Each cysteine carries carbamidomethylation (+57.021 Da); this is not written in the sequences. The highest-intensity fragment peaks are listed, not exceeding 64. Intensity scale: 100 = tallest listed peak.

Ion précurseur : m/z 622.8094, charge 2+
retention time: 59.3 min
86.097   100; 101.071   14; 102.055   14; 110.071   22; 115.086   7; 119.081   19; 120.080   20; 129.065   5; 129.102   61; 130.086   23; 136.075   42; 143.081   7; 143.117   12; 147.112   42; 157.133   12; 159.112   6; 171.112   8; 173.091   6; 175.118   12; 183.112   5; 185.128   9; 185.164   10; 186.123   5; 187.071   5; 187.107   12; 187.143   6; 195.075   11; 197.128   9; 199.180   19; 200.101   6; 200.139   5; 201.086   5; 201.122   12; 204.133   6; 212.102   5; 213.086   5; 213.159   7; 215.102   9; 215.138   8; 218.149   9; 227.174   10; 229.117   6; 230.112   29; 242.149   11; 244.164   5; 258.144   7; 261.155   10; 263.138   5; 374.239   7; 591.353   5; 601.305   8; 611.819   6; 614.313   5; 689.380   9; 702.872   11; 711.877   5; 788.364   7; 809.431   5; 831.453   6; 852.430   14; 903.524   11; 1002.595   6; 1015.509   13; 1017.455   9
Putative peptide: TQYYSVELGGK
P(correct): 0.99
Alternatives: none found
Mods: none | Calculated mass: 1243.6085 Da | Bond coverage: 6 of 10
Peak labels:
86.097: Imm-L/I
129.102: y1-H2O
136.075: Imm-Y
147.112: y1
230.112: b2
130.086: y1-NH3
101.071: Imm-Q
102.055: Imm-E
1015.509: y9
187.107: y2-NH3
261.155: y3
689.380: y7
374.239: y4
204.133: y2
212.102: b2-H2O
213.086: b2-NH3
186.123: y2-H2O

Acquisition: Digestion: trypsin. Instrument = Q Exactive Plus; fragmentation = HCD.